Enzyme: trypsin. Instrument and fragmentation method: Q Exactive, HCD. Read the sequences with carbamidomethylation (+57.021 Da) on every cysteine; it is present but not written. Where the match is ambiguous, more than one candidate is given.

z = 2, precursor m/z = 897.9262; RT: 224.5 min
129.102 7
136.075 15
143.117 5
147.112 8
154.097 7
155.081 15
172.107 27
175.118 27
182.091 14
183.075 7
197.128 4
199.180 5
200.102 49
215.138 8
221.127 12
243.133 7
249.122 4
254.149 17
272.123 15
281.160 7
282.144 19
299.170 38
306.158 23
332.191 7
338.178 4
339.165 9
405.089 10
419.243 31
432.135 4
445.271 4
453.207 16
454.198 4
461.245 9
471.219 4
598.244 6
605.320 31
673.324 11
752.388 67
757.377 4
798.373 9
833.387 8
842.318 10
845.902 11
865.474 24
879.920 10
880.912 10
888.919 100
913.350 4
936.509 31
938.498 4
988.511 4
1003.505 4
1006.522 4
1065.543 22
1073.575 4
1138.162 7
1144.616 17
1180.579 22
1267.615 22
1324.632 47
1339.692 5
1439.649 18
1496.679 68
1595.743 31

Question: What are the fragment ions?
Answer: 175.118: y1 +R | 306.158: y2 +M | 419.243: y3 +I | 605.320: y4 +W | 752.388: y5 +F | 865.474: y6 +I | 936.509: y7 +A | 1065.543: y8 +E | 1180.579: y9 +D | 1267.615: y10 +S | 1324.632: y11 +G | 1439.649: y12 +D | 1496.679: y13 +G | 1595.743: y14 +V | 798.373: y14^2+ | 200.102: b2 +QA | 299.170: b3 +V | 471.219: b5 +GD | 182.091: b2-18 | 183.075: b2-17 | 281.160: b3-18 | 282.144: b3-17 | 338.178: b4-18 | 339.165: b4-17 | 453.207: b5-18 | 598.244: b7-17 | 842.318: b9-17 | 913.350: b10-17 | 172.107: a2 | 888.919: precursor-18^2+ | 272.123: internal-VGD

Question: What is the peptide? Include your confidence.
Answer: QAVGDGSDEAIFWIMR (99%)

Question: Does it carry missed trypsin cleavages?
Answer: None present.